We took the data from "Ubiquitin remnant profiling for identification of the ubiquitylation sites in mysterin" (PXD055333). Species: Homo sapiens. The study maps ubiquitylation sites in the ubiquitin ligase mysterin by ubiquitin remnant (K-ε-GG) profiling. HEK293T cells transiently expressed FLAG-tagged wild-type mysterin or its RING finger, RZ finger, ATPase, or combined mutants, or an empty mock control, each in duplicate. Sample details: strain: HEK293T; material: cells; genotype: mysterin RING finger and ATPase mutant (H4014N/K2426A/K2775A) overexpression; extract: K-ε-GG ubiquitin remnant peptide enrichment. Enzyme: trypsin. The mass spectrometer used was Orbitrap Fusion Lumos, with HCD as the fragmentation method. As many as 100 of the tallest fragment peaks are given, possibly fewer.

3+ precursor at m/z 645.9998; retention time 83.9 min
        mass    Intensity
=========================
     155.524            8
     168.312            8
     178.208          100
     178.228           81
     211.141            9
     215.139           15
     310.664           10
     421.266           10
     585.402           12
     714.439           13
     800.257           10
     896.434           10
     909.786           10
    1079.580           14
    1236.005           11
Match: EIDAEGK(+114.04)YMAEALLLR
Confidence in the match: uncertain, 60%
Other contenders: something else - uncertain, 40%
Marked peaks: 215.139 [a2]; 585.402 [y5]; 714.439 [y6]; 1079.580 [y9]